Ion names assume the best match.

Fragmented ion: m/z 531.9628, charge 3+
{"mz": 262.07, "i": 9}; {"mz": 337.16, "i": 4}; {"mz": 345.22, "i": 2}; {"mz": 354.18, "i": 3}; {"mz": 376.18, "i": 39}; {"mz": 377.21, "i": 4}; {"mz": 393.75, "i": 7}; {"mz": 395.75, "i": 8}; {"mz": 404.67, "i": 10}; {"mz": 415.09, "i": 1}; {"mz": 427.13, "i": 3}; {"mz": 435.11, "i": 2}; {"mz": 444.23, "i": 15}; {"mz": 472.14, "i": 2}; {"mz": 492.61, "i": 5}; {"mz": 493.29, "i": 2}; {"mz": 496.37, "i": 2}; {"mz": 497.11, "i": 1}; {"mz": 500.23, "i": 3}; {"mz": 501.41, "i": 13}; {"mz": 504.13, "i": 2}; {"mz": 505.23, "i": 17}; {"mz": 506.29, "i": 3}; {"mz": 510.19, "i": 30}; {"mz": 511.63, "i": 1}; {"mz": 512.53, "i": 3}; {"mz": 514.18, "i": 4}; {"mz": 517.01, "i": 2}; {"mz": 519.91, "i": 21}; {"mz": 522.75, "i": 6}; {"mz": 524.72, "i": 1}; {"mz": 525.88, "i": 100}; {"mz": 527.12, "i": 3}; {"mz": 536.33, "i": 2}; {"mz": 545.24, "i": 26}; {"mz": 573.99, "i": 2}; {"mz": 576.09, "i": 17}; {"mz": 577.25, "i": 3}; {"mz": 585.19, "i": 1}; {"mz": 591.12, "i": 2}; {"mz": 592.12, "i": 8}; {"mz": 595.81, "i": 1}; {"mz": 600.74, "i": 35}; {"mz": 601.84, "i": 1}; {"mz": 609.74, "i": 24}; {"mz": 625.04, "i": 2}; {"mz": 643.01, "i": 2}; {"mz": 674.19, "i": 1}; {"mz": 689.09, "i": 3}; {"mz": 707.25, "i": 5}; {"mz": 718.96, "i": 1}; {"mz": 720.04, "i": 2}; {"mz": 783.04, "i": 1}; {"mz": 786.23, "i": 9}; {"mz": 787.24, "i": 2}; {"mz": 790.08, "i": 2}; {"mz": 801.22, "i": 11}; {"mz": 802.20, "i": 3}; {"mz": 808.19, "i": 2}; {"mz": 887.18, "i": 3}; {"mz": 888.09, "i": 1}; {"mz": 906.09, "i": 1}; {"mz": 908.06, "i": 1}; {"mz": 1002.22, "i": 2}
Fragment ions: b5++ 337.16 | y4++ 354.18 | y1 376.18 | y1 isotope 377.21 | b6++ 393.75 | y5++ 404.67 | b7++ 444.23 | b8-H2O++ 492.61 | y2 or b3 505.23 | y7++ 510.19 | precursor-H2O+++ 525.88 | y8++ or b9++ 545.24 | b4 576.09 | b4 isotope 577.25 | y3 592.12 | b10-H2O++ 600.74 | b10++ 609.74 | y4 707.25 | b6 786.23 | b6 isotope 787.24
Proposed peptide: [TMT6plex]-STSAPLTDSEK[TMT6plex]
Estimated confidence: 99%
Precursor mass error: +0.2 ppm; Protein's organism: Mus musculus; Neutral mass: 1592.867 Da

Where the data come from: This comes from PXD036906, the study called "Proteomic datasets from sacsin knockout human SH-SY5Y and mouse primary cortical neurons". The sample was obtained from Mus musculus. The peptides result from digestion with trypsin. Fragmentation | CID. The fragment scans are low resolution (about ±0.5 m/z).